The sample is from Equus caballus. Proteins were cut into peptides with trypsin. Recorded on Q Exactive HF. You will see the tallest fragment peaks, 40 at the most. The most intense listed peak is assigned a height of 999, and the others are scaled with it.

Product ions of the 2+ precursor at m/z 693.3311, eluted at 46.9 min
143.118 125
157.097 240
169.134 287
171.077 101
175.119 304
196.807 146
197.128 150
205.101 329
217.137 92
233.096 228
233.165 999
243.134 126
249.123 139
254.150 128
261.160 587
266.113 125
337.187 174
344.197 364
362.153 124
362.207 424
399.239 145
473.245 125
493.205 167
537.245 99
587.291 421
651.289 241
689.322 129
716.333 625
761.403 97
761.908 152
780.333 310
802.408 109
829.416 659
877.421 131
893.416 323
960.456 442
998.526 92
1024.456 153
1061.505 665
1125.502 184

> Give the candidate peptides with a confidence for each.
LFTMLENSQM(ox)R [confident, 99%]

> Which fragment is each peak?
{"y1": 175.119, "a2": 233.165, "b2": 261.160, "b3-18": 344.197, "b3": 362.207, "y4-64": 473.245, "y4": 537.245, "y5-64": 587.291, "y5": 651.289, "y6-64": 716.333, "y6": 780.333, "y7-64": 829.416, "y7": 893.416, "y8-64": 960.456, "y8": 1024.456, "y9-64": 1061.505, "y9": 1125.502}

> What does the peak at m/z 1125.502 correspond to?
m/z 1125.502 is assigned as y9, that is, the last 9 residues (TMLENSQMR), charge 1+.

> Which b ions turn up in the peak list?
b2 and b3.

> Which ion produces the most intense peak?
What appears at m/z 233.165 is a2, namely the first 2 residues (LF), charge 1+, minus CO.

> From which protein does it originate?
Pentraxin-related protein PTX3 (PTX3, A0A3Q2LN10), residues 59 to 69.